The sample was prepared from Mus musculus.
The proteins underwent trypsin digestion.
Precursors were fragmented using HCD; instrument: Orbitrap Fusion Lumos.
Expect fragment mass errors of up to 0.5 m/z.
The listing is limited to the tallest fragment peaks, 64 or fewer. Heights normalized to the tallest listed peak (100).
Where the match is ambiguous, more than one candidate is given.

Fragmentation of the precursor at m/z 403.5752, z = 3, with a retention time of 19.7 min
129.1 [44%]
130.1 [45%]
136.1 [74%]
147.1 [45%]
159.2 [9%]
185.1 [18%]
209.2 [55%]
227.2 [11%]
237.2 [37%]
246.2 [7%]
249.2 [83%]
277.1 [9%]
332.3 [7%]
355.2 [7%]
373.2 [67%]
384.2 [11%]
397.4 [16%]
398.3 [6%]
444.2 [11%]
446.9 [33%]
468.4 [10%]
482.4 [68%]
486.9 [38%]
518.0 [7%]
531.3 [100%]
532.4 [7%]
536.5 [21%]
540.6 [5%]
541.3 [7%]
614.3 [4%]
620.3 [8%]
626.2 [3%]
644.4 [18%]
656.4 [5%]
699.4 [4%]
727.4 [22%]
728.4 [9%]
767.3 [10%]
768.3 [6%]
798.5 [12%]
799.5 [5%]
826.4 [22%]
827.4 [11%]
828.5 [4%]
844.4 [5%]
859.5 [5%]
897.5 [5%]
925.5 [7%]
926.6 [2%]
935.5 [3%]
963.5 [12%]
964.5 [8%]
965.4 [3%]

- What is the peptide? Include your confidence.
  HVLTGREVAVK (confident, 99%)

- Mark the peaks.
  129.1 [y1-H2O], 147.1 [y1], 159.2 [y3^2], 209.2 [a2], 237.2 [b2], 246.2 [y2], 332.3 [b3-H2O], 397.4 [b7^2], 446.9 [b8^2], 482.4 [b9^2], 486.9 [y9^2], 536.5 [y10^2], 859.5 [y8], 963.5 [b9], 964.5 [b9 M+1]

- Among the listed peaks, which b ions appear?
  b2, b7, b8 and b9.

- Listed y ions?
  y1, y2, y3, y8, y9 and y10.

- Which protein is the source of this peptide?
  Serine/threonine-protein kinase MARK1 (Mark1, Q8VHJ5), residues 79 to 89.

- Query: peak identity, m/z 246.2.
  m/z 246.2 corresponds to y2, i.e. the last 2 residues (VK), charge 1+.